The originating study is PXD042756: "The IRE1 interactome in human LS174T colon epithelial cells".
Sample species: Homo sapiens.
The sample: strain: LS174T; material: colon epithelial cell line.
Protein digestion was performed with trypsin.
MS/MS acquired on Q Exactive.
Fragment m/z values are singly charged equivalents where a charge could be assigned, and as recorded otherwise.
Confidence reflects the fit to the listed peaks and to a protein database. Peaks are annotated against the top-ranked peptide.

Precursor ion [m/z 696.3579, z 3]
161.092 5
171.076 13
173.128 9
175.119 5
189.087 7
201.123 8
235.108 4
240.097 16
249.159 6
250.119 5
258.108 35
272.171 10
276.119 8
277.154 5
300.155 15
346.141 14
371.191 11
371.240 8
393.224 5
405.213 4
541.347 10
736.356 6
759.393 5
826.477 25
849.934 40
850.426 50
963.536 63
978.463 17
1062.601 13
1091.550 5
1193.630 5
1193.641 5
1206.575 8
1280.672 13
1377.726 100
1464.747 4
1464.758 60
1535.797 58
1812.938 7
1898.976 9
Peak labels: 175.119 is y1; 272.171 is y2; 371.240 is y3; 541.347 is y5; 826.477 is y8; 963.536 is y9; 1062.601 is y10; 1193.641 is y11; 1280.672 is y12; 1377.726 is y13; 1464.758 is y14; 1535.797 is y15; 849.934 is y16++; 1898.976 is y18; 189.087 is b2; 276.119 is b3; 759.393 is y15-H2O++; 171.076 is b2-H2O; 258.108 is b3-H2O; 371.191 is b4-H2O; 161.092 is a2; 173.128 is internal SL-CO; 201.123 is internal SL; 235.108 is internal YA; 249.159 is internal LY-CO; 277.154 is internal LY
Peptide call: STSLYASPSMVHEGVAVVPR (prob. 0.99)
Modifications: none; Theoretical neutral mass: 2086.0517 Da; Precursor mass error: +0.1 ppm; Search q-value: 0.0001; Cleavage: one end was not made by the enzyme